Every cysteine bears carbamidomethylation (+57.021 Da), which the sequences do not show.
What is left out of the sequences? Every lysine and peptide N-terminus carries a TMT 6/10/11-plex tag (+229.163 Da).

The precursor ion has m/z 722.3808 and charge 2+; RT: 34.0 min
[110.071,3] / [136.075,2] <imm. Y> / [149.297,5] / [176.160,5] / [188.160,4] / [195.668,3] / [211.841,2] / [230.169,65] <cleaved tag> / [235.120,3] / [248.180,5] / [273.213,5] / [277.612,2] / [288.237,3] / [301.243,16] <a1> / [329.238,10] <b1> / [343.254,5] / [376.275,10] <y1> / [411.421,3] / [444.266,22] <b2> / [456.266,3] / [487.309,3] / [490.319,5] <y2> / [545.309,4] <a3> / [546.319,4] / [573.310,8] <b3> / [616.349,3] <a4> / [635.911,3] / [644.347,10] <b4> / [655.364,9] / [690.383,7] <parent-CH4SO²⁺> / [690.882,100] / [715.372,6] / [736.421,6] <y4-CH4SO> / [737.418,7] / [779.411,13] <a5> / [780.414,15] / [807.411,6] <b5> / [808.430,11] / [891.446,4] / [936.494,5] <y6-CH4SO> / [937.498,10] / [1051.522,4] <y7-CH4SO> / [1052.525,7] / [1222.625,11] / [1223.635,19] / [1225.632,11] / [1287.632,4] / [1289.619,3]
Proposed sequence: VDEAYM(ox)NK, 99%
Modified residues: oxidation on M6
Formula: C57[13C]8H104N12[15N]2O20S
Calculated monoisotopic mass: 1442.7481 Da
Precursor mass error: -0.7 ppm
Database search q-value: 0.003
Observed mass: 1442.747 Da
Peptide ends: one end was not made by the enzyme
Residues whose order the peaks leave open: none

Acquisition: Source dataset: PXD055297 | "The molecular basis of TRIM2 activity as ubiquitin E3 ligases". The study's record names Homo sapiens and Mus musculus. Experimental condition: method: TMT isobaric labelling, high pH reversed-phase fractionation, nanoLC-MS/MS DDA; fraction: fraction 10. Proteins were cut into peptides with trypsin. Method used for fragmentation: HCD.